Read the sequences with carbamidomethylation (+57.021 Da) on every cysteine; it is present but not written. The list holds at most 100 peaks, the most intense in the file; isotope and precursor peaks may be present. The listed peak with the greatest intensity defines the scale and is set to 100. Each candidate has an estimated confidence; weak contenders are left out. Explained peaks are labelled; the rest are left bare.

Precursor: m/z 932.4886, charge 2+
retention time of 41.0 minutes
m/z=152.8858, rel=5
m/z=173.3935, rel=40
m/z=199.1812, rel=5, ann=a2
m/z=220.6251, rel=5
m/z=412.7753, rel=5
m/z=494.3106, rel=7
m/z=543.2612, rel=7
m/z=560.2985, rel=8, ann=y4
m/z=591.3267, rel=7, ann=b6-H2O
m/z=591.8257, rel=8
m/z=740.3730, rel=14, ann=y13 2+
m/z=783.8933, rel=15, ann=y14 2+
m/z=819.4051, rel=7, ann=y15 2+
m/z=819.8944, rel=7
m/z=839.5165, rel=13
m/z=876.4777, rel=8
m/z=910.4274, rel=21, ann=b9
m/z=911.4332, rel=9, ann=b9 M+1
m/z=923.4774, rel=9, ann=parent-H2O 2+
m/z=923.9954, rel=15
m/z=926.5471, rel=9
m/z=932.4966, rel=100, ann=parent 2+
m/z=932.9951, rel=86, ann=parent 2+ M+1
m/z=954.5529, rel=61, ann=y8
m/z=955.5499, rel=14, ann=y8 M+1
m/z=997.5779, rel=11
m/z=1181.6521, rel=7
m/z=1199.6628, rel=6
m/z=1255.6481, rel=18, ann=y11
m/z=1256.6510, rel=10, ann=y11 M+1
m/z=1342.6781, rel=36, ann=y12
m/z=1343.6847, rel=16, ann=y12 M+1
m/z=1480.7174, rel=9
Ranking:
#1 LLASHSDADPLALWAQR 0.90
Mods: none | Monoisotopic mass: 1862.9639 Da | Mass error: -0.7 ppm | Intensity explained: 73% | Backbone bonds with an ion: 7 of 16 | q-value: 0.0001 | Protein: Putative transporter (FEAC_21260, A0A0D8FS83) | Position in protein: 268-284 | Protein's organism: Ferrimicrobium acidiphilum

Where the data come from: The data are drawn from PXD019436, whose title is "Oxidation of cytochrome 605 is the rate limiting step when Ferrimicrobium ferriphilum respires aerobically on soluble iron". The sample comes from Ferrimicrobium acidiphilum DSM 19497. Sample conditions: run type: fraction series; strain: DSM 19497; material: cells; fraction: basic reverse phase fraction 02. The protein sample was treated with trypsin for digestion. Recorded with HCD fragmentation (instrument: Orbitrap Fusion).